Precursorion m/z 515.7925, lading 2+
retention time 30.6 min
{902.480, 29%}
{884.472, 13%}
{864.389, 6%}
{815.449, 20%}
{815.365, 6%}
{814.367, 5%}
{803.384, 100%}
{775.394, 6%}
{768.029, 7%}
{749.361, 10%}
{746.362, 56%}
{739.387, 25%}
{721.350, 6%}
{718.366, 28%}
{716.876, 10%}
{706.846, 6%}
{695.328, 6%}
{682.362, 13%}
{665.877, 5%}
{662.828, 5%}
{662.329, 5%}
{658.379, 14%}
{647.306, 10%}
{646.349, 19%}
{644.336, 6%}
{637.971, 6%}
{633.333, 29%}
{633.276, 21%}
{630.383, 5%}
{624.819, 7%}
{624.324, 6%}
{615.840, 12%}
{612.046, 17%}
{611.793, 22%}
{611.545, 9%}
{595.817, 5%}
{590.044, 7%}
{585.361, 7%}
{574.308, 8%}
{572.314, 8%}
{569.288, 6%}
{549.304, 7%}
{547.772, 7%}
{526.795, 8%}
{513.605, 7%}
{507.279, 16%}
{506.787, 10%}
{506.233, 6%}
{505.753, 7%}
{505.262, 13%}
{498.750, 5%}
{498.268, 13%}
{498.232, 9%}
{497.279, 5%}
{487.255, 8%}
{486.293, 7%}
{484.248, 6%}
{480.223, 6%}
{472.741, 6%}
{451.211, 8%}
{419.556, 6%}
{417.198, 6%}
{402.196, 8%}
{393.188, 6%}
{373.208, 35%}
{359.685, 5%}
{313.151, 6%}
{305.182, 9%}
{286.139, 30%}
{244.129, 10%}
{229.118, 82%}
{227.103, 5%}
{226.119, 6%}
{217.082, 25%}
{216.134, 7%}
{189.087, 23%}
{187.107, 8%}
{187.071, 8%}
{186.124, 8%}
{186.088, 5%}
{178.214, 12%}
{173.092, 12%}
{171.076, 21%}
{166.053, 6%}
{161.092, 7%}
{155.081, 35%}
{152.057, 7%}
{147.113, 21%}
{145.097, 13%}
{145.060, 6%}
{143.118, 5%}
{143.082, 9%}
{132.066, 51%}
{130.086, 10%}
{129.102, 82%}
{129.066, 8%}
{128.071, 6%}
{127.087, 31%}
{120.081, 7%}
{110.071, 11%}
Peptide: KSTEVLPEK
Conf.: probable
Next best: none in contention
Modified residues: none
Elemental formula: C45H79N11O16
Calculated monoisotopic mass: 1029.5706 Da
Backbone bonds with an ion: 6 of 8
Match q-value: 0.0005
Protein match: Utrophin (UTRN, P46939)
Residues: 1257-1265
Taxon: Homo sapiens
Precursor neutral mass: 1029.570 Da
Fragment annotation: 129.102 [y(1)-18], 373.208 [y(3)], 902.480 [y(8)], 147.113 [y(1)], 815.449 [y(7)], 507.279 [prec-17^2], 658.379 [b(6)], 884.472 [b(8)], 506.787 [prec-18^2], 130.086 [y(1)-17], 585.361 [y(5)], 486.293 [y(4)], 216.134 [b(2)], 630.383 [a(6)]

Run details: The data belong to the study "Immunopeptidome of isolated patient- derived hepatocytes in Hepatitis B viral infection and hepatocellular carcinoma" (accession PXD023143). Sample source (organism): Homo sapiens. Experimental condition: extract: HLA-I bound peptides (immunoprecipitation). The peptides were not produced by a protease digestion step. Instrument and fragmentation method: Orbitrap Fusion Lumos, HCD.